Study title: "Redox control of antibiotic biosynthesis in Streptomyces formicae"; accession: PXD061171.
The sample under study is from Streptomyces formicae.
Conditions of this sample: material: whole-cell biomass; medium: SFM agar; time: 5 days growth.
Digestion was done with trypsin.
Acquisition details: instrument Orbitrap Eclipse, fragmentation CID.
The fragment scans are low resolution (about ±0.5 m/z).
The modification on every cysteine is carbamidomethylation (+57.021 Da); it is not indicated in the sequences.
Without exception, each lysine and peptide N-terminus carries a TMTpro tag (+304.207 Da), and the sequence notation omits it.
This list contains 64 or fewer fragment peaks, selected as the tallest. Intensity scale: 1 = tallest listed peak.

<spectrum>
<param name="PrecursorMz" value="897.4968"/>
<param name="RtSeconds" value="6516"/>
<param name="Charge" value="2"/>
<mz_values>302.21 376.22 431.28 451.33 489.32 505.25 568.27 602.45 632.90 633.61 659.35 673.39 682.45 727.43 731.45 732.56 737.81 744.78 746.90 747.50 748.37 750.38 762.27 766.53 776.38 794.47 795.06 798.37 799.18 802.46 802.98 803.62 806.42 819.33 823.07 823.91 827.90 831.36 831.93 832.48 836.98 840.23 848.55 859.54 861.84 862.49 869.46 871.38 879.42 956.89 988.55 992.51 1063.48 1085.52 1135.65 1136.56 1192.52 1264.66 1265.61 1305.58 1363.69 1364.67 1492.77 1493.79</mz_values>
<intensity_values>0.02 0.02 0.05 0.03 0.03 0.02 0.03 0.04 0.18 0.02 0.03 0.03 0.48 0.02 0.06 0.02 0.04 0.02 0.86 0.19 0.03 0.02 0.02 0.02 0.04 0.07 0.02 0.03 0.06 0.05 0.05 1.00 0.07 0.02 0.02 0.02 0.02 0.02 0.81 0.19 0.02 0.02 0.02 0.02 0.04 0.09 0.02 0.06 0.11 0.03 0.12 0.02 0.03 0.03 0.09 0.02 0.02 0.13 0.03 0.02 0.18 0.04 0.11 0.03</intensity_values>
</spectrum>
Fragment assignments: 302.21 (y3) | 376.22 (b1) | 431.28 (y4) | 489.32 (b2) | 602.45 (b3) | 659.35 (y6) | 731.45 (b4) | 732.56 (b4+i) | 802.46 (b5) | 806.42 (y7) | 859.54 (b6) | 988.55 (b7) | 992.51 (y9) | 1063.48 (y10) | 1135.65 (b8) | 1136.56 (b8+i) | 1264.66 (b9) | 1265.61 (b9+i) | 1305.58 (y12) | 1363.69 (b10) | 1364.67 (b10+i) | 1492.77 (b11) | 1493.79 (b11+i)
Call: AILEAGEFEVELGL
Match probability: 90%
Modifications: only the fixed ones; Molecular formula: C76[13C]7H133N15[15N]2O26; Calculated monoisotopic mass: 1792.9783 Da; Mass error: +0.4 ppm; Backbone bonds with an ion: 11 of 13; Residues whose order the peaks leave open: L12-L14